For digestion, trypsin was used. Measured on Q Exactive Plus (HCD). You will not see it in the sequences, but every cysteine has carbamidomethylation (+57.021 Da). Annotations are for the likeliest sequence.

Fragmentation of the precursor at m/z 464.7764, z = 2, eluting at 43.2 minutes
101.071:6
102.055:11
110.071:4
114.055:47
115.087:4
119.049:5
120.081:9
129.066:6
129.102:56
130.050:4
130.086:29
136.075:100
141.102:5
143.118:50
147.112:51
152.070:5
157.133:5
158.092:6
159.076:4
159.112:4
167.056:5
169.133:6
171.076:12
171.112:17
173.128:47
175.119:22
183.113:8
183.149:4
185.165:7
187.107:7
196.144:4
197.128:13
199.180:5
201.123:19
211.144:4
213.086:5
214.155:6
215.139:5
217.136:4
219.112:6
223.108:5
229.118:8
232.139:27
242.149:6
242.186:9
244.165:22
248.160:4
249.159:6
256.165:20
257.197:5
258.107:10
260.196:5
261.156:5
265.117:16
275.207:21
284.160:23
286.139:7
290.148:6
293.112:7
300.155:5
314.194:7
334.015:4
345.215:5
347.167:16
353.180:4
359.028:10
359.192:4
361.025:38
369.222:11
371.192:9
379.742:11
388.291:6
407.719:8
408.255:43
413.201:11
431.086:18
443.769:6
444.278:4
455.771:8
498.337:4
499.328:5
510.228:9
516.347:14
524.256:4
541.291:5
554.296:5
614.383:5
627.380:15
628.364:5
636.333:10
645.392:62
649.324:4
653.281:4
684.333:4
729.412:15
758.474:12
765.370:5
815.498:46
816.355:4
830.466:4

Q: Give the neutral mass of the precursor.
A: That works out to 927.538 Da: (m/z − 1.00728) × 2.

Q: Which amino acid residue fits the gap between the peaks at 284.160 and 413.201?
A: A difference of 129.041 is observed; it matches glutamate (E), residue mass 129.043.

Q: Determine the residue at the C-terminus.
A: Residue: lysine (K).

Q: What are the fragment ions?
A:
mz,ion
645.392,y5
129.102,y1-H2O
147.112,y1
114.055,b1
815.498,y7
408.255,y7++
130.086,y1-NH3
284.160,b3
275.207,y2
256.165,a3
627.380,y5-H2O
516.347,y4
171.076,b2
758.474,y6
379.742,y6++
102.055,imm. E
413.201,b4
636.333,b6-H2O
371.192,internal-LEQ
455.771,parent-H2O++
314.194,y5-H2O++
388.291,y3
101.071,imm. Q
300.155,internal-GLE
499.328,y4-NH3
628.364,y5-NH3
257.197,y2-H2O
498.337,y4-H2O
353.180,internal-LEQ-H2O

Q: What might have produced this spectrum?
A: {"[+42.0106]-AGLEQLKK": "confident, 99%"}

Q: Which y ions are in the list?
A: y1, y2, y3, y4, y5, y6 and y7.

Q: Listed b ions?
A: b1, b2, b3 and b4.

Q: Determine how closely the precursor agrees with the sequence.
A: Theory gives m/z 464.7767; the error is then -0.7 ppm.